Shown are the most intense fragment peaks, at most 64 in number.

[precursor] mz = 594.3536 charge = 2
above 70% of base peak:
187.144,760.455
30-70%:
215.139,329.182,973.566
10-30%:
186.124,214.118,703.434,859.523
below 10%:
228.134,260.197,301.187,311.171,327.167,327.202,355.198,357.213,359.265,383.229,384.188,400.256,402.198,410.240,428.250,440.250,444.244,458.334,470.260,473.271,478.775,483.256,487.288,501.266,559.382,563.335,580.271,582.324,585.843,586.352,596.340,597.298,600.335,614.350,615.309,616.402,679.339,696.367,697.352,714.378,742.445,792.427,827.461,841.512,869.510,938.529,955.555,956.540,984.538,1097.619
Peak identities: 186.124 int(NV-CO) | 187.144 a2 | 214.118 int(NV) | 215.139 b2 | 228.134 int(LN) | 260.197 y2 | 301.187 a3 | 311.171 b3-H2O | 327.202 int(LNV) | 329.182 b3 | 357.213 int(GTVV) | 359.265 y3 | 400.256 a4 | 410.240 b4-H2O | 428.250 b4 | 458.334 y4 | 478.775 y10-NH3^2 | 487.288 y10^2 | 559.382 y5 | 585.843 prec-NH3^2 | 616.402 y6 | 703.434 y7 | 742.445 y8-H2O | 760.455 y8 | 841.512 y9-H2O | 859.523 y9 | 955.555 y10-H2O | 956.540 y10-NH3 | 973.566 y10
Likeliest peptide: TLNVGSGTVVIK
Probability: 99%
PTMs: none; Calculated mass: 1186.6921 Da; Cleavages seen: 9 of 11; Source protein: Putative lipid-binding protein (CTHT_0056130, G0SC68); Residues: 1421-1432; Measured neutral mass: 1186.693 Da

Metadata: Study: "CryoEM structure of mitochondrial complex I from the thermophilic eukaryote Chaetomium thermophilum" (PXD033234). The sample is from Thermochaetoides thermophila. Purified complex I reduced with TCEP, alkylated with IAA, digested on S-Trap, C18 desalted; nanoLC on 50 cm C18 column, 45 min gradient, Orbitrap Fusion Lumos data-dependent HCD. Recorded for this sample: material: purified mitochondrial complex I. The digestion used trypsin. Tandem mass spectra were obtained on Orbitrap Fusion Lumos by means of HCD fragmentation.